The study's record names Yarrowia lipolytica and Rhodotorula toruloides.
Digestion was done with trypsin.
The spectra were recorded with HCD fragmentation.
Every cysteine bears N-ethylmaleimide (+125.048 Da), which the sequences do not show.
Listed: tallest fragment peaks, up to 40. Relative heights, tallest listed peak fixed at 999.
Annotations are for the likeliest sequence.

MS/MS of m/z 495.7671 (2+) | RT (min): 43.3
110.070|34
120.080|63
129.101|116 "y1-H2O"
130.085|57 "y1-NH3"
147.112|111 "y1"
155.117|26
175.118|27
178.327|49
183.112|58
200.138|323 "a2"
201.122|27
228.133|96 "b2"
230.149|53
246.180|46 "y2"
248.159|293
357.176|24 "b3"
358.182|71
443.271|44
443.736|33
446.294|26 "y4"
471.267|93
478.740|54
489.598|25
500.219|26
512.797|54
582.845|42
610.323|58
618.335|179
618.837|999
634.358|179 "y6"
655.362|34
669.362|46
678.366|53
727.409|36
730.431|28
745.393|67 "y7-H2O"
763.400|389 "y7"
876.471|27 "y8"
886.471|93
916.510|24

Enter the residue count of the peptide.
Residue count: 9.

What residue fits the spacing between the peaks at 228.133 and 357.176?
The peaks are 129.043 apart, matching glutamate (E) with residue mass 129.043.

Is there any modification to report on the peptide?
Nope.

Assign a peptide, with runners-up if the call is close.
1. NLEGMTVVK | very strong

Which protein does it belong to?
5-methyltetrahydropteroyltriglutamate-homocysteine S-methyltransferase (Rt10032_c20g6407, A0A511KPV3, Rhodotorula toruloides), residues 80 to 88; it is shared, with other genes numbering 3.